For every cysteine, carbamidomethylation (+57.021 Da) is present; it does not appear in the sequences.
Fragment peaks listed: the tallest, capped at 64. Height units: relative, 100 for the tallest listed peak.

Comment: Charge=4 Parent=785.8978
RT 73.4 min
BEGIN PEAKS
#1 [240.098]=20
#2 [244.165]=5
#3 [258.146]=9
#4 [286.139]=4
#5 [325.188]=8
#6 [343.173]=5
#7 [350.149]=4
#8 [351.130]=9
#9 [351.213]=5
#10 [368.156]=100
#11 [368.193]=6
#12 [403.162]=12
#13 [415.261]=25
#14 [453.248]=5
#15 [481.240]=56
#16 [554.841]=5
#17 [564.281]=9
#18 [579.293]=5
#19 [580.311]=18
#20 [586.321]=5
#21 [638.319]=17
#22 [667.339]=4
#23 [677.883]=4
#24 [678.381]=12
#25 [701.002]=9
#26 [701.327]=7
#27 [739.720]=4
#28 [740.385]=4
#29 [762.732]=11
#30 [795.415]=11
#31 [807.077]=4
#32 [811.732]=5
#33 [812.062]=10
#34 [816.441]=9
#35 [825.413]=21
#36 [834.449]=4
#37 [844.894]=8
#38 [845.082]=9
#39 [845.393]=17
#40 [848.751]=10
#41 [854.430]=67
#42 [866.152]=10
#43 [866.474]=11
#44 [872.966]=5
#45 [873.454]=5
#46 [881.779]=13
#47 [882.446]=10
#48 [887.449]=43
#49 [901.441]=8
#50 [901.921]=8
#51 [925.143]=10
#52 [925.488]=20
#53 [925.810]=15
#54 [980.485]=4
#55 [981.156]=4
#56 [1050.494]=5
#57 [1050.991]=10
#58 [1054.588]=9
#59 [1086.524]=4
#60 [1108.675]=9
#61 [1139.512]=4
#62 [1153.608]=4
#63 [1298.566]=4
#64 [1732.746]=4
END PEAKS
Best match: [-17.0265]-QQQLVSGMAERNANFEALPEDWRARLK
Posterior probability: 90%
Modified residues: cyclisation to pyroglutamate on the N-terminus; Monoisotopic mass: 3139.5622 Da; Matched intensity: 52%; Observed mass: 3139.562 Da
Assigned peaks:
240.098: b2
350.149: b3-H2O
351.130: b3-NH3
368.156: b3
415.261: y6²⁺
453.248: a4
481.240: b4
580.311: b5
667.339: b6
677.883: y11²⁺
762.732: y19³⁺
825.413: y21³⁺
854.430: y22³⁺
872.966: y14²⁺
887.449: y23³⁺
925.143: y24³⁺
1153.608: y9-NH3

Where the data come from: The sample material stems from Homo sapiens. Experimental condition: strain: U2OS; treatment: untreated; time: 0 h; extract: His10-SUMO-2 conjugate purification (denaturing). Proteolytic enzyme: trypsin. The fragmentation method was HCD.